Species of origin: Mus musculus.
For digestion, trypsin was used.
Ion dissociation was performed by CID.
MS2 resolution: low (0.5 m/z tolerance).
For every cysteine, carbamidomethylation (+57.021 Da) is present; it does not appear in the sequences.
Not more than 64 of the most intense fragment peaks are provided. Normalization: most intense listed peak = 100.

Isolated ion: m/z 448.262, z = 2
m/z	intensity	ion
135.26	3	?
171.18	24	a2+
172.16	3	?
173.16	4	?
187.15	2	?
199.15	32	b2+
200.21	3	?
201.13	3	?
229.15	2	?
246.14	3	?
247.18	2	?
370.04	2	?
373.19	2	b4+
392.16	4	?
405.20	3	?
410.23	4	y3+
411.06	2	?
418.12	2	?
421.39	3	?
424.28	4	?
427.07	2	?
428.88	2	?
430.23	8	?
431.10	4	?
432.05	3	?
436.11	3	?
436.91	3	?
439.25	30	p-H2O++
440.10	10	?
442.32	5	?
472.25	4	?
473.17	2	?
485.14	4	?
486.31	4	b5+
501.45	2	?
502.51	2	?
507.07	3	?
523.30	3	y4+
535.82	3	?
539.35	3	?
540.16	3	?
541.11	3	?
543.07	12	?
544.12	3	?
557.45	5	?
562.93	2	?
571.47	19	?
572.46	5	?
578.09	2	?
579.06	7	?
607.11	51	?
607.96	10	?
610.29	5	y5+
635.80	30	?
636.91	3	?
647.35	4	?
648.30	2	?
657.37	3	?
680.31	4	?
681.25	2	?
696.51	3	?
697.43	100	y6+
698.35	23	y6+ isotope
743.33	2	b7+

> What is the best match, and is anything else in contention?
1) VVSSIEQK(+6.02) 95%

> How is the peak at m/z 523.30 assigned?
The annotation at m/z 523.30 is y4+, which stands for the last 4 residues (IEQK), charge 1+.

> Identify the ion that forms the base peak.
m/z 697.43 represents y6+, namely the last 6 residues (SSIEQK), charge 1+.

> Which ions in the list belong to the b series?
b2, b4, b5 and b7.